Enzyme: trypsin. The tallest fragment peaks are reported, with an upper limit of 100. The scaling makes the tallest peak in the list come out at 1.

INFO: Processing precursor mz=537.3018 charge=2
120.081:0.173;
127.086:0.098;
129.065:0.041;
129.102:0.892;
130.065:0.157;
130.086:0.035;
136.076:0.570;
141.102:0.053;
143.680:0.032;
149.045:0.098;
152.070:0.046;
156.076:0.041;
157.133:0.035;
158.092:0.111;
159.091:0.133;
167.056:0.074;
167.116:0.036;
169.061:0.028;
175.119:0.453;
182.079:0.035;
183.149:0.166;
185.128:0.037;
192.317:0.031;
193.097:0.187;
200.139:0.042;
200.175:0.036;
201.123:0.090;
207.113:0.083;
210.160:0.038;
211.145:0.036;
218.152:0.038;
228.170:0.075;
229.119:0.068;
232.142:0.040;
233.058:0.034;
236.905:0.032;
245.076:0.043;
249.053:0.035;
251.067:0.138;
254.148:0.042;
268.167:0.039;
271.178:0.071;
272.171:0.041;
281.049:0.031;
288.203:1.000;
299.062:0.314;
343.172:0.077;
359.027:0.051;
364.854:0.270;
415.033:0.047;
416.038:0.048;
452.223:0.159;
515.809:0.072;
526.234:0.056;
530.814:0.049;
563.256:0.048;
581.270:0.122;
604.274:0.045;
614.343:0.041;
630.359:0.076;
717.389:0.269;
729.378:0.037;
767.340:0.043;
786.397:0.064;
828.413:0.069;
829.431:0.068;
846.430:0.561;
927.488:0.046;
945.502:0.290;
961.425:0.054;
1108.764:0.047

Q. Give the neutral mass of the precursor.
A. Multiplying (m/z − 1.00728) by 2 gives a neutral mass of 1072.589 Da.

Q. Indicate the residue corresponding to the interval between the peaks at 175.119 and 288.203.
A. The peaks are 113.084 apart, matching leucine or isoleucine (L/I) with residue mass 113.084.

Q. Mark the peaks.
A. y1-NH3 at 158.09 | y1 at 175.12 | a2 at 200.18 | b2-H2O at 210.16 | b2-NH3 at 211.15 | b2 at 228.17 | y2-NH3 at 271.18 | y2 at 288.20 | b6 at 614.34 | y6 at 630.36 | y7 at 717.39 | b8 at 786.40 | y8-H2O at 828.41 | y8 at 846.43 | y9-H2O at 927.49 | y9 at 945.50

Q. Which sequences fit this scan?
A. KVESGLGDLR
Reliability: firm, 99%
Alternatives: none in contention

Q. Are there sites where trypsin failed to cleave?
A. 1; cleavage was missed after K1.

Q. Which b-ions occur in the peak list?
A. b2, b6 and b8.

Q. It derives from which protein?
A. Alpha,alpha-trehalose-phosphate synthase (GCM10007049_22130, A0A918Q024, Echinicola pacifica), residues 612 to 621 (shared; other genes: 1).